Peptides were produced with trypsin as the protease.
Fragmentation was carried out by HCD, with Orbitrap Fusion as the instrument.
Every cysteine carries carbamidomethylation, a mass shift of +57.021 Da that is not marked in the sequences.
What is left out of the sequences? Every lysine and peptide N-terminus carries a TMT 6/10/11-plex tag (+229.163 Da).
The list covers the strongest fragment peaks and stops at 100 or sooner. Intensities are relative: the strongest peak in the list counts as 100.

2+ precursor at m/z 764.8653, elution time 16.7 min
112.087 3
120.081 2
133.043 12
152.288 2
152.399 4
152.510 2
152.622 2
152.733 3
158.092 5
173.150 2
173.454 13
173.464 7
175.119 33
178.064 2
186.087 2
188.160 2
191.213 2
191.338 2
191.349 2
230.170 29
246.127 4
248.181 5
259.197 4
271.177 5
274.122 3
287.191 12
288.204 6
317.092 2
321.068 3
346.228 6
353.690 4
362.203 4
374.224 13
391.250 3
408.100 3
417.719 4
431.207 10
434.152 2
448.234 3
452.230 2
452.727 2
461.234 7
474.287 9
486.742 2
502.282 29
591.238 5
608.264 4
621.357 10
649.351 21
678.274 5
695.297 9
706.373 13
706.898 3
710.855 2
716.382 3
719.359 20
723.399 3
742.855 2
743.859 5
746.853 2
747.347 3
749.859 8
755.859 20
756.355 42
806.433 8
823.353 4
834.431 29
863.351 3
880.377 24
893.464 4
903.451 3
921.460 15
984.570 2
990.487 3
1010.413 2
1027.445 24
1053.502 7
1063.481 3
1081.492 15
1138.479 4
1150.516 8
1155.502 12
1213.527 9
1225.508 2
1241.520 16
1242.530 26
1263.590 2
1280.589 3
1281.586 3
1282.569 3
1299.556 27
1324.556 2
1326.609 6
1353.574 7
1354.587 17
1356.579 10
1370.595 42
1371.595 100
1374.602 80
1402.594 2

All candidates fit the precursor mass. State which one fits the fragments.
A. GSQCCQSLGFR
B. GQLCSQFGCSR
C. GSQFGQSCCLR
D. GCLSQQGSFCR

It is C, GSQFGQSCCLR.

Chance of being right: 99%
Fragment assignments: 175.119 [y1], 288.204 [y2], 448.234 [y3], 608.264 [y4], 695.297 [y5], 823.353 [y6], 880.377 [y7], 1027.445 [y8], 1155.502 [y9], 1242.530 [y10], 287.191 [b1], 374.224 [b2], 502.282 [b3], 649.351 [b4], 706.373 [b5], 834.431 [b6], 921.460 [b7], 1081.492 [b8], 1241.520 [b9], 158.092 [y1-NH3], 271.177 [y2-NH3], 431.207 [y3-NH3], 591.238 [y4-NH3], 678.274 [y5-NH3], 863.351 [y7-NH3], 1010.413 [y8-NH3], 1138.479 [y9-NH3], 1225.508 [y10-NH3], 903.451 [b7-H2O], 1063.481 [b8-H2O], 259.197 [a1], 346.228 [a2], 474.287 [a3], 621.357 [a4], 806.433 [a6], 893.464 [a7], 1053.502 [a8], 1213.527 [a9], 755.859 [parent-H2O^2], 756.355 [parent-NH3^2], 186.087 [int. GQ], 246.127 [int. CL-CO], 274.122 [int. CL], 321.068 [int. CC], 408.100 [int. SCC], 434.152 [int. CCL], 112.087 [Imm-R-NH3], 120.081 [Imm-F], 133.043 [Imm-C(cam)], 230.170 [whole tag]